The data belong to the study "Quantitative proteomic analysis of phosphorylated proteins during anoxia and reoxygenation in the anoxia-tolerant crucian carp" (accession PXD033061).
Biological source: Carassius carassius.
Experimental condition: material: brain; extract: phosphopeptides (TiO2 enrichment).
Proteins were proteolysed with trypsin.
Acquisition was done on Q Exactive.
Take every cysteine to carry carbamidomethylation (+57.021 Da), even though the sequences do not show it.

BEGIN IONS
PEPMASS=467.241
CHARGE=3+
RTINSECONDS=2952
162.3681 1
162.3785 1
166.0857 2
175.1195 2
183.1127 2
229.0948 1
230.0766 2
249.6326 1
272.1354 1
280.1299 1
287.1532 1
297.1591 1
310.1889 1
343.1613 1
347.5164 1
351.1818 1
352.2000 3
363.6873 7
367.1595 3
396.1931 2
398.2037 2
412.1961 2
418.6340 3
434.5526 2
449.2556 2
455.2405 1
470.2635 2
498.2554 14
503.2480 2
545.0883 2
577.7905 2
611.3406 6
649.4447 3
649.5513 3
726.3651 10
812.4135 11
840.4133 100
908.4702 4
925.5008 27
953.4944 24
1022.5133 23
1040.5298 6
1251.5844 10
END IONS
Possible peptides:
#1 FRGHLDNISNNL (prob. 0.99)
Elemental formula: C60H94N20O19
Calculated mass: 1398.7004 Da
Explained intensity: 85%
Bonds covered: 7 of 11
Neutral mass: 1398.701 Da
Cleavage: one end was not made by the enzyme
Order taken from the database: F1-H4, N11-L12
Fragment assignments: 229.09: internal NN; 230.08: internal DN; 249.63: b4++; 287.15: b2-NH3; 343.16: y3-NH3; 363.69: b6++; 412.20: b7-NH3++; 470.26: a4; 498.26: b4; 577.79: b10++; 611.34: b5; 726.37: b6; 812.41: a7; 840.41: b7; 925.50: a8; 953.49: b8; 1022.51: b9-H2O; 1040.53: b9; 1251.58: b11-NH3